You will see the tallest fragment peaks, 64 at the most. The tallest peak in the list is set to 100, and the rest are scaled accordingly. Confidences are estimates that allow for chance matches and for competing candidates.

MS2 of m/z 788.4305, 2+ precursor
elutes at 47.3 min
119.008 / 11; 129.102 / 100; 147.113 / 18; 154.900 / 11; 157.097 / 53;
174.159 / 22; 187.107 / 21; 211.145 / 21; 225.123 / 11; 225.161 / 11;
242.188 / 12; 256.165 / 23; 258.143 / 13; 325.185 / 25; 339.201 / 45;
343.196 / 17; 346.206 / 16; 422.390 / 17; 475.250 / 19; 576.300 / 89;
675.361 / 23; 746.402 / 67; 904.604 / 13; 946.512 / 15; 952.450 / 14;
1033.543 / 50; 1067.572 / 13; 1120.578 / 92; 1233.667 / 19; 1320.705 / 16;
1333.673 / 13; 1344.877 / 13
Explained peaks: {"147.113": "y1 +K", "346.206": "y3 +AQ", "475.250": "y4 +E", "576.300": "y5 +T", "675.361": "y6 +V", "746.402": "y7 +A", "946.512": "y9 +TV", "1033.543": "y10 +S", "1120.578": "y11 +S", "1233.667": "y12 +L", "1320.705": "y13 +S", "157.097": "b2 +GV", "256.165": "b3 +V", "343.196": "b4 +S", "258.143": "y2-NH3", "325.185": "b4-H2O", "129.102": "a2", "187.107": "internal VS"}
Peptide candidates:
1) GVVSLSSTVAVTEAQK, 99%
Molecular formula: C67H118N18O25; Theoretical neutral mass: 1574.8516 Da; Precursor error: -3.2 ppm; Bond coverage: 12 of 15; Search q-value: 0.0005; Observed mass: 1574.846 Da

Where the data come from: Digest: trypsin. Acquired on Q Exactive.